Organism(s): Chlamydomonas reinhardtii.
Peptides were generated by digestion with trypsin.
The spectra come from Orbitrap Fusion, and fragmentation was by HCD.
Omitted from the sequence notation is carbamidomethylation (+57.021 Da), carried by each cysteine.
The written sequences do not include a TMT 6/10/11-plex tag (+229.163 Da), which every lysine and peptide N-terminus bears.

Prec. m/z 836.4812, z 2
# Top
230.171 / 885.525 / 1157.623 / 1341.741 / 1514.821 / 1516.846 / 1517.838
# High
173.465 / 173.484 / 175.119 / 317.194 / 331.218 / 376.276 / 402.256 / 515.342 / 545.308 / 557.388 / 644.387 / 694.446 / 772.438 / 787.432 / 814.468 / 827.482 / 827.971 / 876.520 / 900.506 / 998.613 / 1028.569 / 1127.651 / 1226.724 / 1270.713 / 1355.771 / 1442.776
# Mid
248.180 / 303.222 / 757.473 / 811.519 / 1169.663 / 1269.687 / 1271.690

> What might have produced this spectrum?
TAIEQLLEVEAAR - very strong, 99%

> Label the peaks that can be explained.
175.119 -> y1 | 230.171 -> whole tag | 303.222 -> a1 | 317.194 -> y3 | 331.218 -> b1 | 402.256 -> b2 | 515.342 -> b3 | 545.308 -> y5 | 644.387 -> b4 | 772.438 -> b5 | 787.432 -> y7 | 827.482 -> parent-H2O++ | 827.971 -> parent-NH3++ | 885.525 -> b6 | 900.506 -> y8 | 998.613 -> b7 | 1028.569 -> y9 | 1127.651 -> b8 | 1157.623 -> y10 | 1226.724 -> b9 | 1270.713 -> y11 | 1341.741 -> y12 | 1355.771 -> b10

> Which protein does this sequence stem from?
diphthine methyl ester synthase (CHLRE_05g233300v5, A0A2K3DRT9), residues 193 to 205.

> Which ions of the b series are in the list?
b1, b2, b3, b4, b5, b6, b7, b8, b9 and b10.

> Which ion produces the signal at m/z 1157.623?
m/z 1157.623 corresponds to y10, i.e. the last 10 residues (EQLLEVEAAR), charge 1+.

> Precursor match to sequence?
The calculated m/z comes out at 836.4776, for an error of +4.3 ppm.